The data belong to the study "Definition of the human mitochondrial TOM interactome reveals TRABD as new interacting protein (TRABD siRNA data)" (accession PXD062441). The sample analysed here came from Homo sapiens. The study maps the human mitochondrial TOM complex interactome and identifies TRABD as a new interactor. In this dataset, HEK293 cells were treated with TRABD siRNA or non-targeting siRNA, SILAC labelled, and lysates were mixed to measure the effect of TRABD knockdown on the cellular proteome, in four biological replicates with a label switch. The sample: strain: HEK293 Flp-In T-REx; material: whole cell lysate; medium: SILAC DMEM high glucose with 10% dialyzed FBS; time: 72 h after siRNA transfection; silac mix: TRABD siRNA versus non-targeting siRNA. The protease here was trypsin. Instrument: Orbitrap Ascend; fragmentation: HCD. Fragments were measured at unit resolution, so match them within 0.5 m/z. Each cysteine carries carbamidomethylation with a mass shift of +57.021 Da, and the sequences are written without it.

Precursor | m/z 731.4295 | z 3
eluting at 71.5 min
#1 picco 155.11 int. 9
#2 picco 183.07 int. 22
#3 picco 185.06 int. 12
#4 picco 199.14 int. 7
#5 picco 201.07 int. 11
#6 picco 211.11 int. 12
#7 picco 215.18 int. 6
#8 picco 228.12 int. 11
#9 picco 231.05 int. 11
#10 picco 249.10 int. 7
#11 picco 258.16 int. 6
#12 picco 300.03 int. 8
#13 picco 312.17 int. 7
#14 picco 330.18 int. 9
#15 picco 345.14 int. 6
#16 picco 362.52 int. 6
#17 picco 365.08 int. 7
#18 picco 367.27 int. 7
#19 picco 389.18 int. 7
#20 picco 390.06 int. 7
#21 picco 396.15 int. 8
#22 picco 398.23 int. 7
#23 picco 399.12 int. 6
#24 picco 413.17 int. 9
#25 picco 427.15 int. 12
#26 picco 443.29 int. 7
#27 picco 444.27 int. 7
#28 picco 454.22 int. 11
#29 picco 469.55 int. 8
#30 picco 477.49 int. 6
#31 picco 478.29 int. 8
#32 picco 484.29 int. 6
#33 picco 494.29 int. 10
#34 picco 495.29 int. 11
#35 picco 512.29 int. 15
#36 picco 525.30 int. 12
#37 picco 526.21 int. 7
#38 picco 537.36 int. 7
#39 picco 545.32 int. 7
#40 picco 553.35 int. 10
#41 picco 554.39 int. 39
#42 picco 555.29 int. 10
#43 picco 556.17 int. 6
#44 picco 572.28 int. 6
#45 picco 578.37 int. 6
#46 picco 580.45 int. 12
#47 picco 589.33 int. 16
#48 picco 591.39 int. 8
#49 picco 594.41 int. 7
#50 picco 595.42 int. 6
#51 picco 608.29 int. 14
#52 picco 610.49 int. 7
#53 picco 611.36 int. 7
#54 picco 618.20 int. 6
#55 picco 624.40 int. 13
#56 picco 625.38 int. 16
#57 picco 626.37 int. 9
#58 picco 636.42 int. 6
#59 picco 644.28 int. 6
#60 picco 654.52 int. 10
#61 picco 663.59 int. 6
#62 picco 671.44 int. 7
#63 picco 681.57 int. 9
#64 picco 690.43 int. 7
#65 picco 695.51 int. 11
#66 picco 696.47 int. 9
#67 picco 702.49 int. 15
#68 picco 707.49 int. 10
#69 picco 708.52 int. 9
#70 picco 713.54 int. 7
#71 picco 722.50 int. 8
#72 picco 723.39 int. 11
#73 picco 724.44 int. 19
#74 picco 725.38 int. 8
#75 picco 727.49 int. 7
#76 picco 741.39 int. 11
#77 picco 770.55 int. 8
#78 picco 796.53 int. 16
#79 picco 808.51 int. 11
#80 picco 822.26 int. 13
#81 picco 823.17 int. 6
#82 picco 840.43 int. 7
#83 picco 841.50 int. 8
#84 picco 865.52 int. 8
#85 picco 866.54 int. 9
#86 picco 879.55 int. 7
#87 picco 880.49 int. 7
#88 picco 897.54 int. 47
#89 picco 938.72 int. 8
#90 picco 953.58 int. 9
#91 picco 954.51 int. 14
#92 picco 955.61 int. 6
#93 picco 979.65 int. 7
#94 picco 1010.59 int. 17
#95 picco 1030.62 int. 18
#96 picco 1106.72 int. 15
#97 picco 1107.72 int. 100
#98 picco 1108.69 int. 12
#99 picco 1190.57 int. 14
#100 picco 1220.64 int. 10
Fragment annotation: 155.11 = y1 +K[Label:13C(6)15N(2)] | 367.27 = y3 +VI | 454.22 = y4 +S | 553.35 = y5 +V | 681.57 = y6 +Q | 796.53 = y7 +D | 897.54 = y8 +T | 1010.59 = y9 +L | 1107.72 = y10 +P | 554.39 = y10++ | 1220.64 = y11 +L | 228.12 = b2 +LN | 413.17 = b4 +GQ | 512.29 = b5 +V | 625.38 = b6 +L | 724.44 = b7 +V | 879.55 = y8-H2O | 211.11 = b2-NH3 | 396.15 = b4-NH3 | 494.29 = b5-H2O | 495.29 = b5-NH3 | 484.29 = a5 | 725.38 = b7 iso1 | 1108.69 = y10 iso1
Possible peptides:
* LNGQVLVFTLPLTDQVSVIK[Label:13C(6)15N(2)] (99%)
Modified residues: a heavy SILAC label on K20 | Theoretical neutral mass: 2191.2708 Da | Mass error: -1.9 ppm | Matched intensity: 38% | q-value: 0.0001 | Species: Homo sapiens | Measured neutral mass: 2191.267 Da